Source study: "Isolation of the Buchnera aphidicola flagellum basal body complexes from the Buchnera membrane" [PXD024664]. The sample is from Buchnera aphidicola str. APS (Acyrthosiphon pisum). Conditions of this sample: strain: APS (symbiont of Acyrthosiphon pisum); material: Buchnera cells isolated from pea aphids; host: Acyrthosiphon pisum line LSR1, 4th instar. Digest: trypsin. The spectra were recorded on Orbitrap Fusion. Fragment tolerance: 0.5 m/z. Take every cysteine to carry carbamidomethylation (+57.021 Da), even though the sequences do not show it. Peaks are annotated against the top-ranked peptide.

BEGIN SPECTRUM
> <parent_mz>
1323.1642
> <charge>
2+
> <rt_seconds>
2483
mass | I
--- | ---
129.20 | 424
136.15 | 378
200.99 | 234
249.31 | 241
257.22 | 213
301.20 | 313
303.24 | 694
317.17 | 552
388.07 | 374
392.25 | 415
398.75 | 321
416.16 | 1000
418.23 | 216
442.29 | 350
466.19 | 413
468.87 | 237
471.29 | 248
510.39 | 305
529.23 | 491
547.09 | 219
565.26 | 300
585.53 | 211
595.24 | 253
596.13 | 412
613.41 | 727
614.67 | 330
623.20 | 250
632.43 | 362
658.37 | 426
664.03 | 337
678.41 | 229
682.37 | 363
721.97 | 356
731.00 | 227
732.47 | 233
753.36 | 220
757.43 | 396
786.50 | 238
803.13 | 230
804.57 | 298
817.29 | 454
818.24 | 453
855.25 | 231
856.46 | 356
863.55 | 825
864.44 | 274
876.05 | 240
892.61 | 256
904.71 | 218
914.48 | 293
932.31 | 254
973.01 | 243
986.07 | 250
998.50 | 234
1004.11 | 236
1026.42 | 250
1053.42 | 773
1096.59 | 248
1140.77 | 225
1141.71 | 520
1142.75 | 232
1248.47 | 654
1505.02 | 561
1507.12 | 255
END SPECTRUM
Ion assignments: 136.15 [imm. Y] | 303.24 [y2] | 317.17 [b3] | 416.16 [b4] | 466.19 [y3] | 529.23 [b5] | 565.26 [y4] | 678.41 [y5] | 753.36 [y14++] | 786.50 [b7] | 863.55 [y8] | 864.44 [y8 isotope] | 914.48 [b8] | 986.07 [y18-H2O++] | 1141.71 [b10] | 1142.75 [b10 isotope] | 1505.02 [y14]
ID: SDNVIKEQNIPTDNTIGAGIVYHF, 90%
PTMs: none
Calculated mass: 2644.3133 Da
Precursor error: +0.2 ppm
Backbone bonds with an ion: 11 of 23
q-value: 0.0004
Observed mass: 2644.314 Da
Order not fixed by the main ion series: S1-N3, K6-E7, N9-I10, P11-I16, G17-G19, H23-F24